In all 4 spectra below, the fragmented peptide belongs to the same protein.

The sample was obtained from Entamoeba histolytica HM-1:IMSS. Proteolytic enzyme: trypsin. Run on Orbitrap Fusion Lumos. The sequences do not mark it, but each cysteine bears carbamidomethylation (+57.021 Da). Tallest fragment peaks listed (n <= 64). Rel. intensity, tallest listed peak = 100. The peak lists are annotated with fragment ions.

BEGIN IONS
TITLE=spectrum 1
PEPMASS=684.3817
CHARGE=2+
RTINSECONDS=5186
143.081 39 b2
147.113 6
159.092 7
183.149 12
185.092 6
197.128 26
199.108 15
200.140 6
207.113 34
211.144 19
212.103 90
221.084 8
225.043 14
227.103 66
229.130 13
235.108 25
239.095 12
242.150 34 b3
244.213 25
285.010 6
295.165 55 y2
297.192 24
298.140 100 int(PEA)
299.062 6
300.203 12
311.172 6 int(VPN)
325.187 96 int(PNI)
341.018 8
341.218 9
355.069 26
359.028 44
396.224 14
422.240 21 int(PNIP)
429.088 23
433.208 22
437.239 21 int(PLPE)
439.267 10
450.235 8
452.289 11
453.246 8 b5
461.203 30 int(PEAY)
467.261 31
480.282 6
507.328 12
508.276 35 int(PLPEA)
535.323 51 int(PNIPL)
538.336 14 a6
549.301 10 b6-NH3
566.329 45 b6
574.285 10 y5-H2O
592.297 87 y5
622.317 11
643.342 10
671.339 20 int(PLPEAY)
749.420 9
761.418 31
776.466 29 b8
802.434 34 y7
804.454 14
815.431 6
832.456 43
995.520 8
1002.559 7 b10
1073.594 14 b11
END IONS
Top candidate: AAVPNIPLPEAYL
Posterior probability: 99%

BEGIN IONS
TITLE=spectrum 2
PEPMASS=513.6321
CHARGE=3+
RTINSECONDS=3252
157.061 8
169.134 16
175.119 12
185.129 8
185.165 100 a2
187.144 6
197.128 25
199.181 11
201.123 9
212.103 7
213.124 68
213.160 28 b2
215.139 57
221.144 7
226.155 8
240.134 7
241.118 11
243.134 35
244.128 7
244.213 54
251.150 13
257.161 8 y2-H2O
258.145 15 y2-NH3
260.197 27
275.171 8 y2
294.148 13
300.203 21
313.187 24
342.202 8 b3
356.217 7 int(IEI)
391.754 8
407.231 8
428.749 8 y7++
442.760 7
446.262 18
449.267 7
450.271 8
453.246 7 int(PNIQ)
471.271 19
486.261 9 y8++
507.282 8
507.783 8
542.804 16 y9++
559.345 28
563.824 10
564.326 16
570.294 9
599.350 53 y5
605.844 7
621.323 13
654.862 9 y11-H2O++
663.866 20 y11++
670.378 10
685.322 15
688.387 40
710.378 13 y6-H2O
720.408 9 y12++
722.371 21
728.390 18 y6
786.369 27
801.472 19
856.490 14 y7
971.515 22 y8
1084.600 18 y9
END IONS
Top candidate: VIEILDKEPNIQK
Posterior probability: 99%

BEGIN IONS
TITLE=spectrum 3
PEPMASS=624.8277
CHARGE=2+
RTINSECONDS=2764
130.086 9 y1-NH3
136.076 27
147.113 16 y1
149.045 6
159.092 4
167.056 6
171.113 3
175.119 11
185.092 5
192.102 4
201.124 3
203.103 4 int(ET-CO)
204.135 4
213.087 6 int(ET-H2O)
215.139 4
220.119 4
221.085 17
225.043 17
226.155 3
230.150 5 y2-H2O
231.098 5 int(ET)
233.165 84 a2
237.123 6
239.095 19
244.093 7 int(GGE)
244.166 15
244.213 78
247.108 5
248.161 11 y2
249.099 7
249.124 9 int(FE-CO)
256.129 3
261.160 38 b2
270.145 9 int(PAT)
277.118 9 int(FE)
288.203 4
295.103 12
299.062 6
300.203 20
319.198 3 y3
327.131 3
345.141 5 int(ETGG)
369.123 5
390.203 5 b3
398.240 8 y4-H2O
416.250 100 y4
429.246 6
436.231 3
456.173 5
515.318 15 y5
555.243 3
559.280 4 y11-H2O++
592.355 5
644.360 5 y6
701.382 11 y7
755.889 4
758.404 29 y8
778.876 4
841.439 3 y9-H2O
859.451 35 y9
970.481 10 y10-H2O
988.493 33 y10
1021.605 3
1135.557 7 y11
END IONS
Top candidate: LFETGGEVPATK
Posterior probability: 99%

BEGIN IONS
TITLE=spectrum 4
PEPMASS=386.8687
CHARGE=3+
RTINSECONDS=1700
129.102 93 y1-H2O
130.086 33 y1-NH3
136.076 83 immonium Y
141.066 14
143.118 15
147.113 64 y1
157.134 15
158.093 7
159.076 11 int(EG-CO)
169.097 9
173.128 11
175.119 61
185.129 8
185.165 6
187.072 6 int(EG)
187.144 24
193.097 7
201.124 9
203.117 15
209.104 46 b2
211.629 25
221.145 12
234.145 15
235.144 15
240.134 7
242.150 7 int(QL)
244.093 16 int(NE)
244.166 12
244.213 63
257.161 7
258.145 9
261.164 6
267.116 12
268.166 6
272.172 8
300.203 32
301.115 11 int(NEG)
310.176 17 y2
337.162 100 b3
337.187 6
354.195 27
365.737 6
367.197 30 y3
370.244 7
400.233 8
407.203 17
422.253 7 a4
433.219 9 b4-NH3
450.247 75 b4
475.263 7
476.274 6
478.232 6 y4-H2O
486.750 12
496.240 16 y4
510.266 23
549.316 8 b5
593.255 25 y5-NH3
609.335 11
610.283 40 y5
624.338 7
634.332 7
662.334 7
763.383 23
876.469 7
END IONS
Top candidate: AHQLVNEGYK
Posterior probability: 99%

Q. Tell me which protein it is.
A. Serine/threonine-protein phosphatase (EHI_147720, C4M907).

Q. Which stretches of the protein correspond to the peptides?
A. VIEILDKEPNIQK (29-41), LFETGGEVPATK (62-73), AHQLVNEGYK (235-244), AAVPNIPLPEAYL (292-304).

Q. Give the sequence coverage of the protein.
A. A total of 48 of 304 residues (16%).